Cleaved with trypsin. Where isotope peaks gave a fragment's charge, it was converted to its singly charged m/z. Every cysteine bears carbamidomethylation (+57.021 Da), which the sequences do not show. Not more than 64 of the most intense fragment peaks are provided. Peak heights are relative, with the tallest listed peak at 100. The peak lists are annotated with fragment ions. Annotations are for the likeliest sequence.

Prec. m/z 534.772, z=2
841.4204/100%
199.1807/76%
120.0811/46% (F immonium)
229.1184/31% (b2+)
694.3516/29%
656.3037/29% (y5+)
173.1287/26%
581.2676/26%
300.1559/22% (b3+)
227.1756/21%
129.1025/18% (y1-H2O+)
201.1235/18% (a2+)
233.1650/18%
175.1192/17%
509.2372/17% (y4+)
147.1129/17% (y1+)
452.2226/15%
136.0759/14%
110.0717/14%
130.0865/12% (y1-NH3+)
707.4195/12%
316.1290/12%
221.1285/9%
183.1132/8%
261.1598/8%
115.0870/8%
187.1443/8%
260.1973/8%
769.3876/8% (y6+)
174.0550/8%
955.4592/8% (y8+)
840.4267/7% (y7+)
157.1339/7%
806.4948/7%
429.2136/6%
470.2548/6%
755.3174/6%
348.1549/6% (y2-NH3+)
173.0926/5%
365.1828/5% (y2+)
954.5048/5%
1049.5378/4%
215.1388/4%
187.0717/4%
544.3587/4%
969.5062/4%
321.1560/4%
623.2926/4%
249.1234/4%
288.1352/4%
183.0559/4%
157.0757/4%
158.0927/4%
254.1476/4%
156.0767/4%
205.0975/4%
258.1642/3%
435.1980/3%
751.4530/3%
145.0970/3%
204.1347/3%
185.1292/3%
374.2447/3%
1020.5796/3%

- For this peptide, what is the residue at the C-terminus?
  K, lysine.

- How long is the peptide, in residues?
  It has 9 residues.

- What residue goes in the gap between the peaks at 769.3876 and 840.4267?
  A difference of 71.0391 is observed; it matches alanine (A), residue mass 71.0371.

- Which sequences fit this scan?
  LDALFGSW(+31.99)K
Posterior probability: 0.90

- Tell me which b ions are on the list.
  b2 and b3.

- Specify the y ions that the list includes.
  y1, y2, y4, y5, y6, y7 and y8.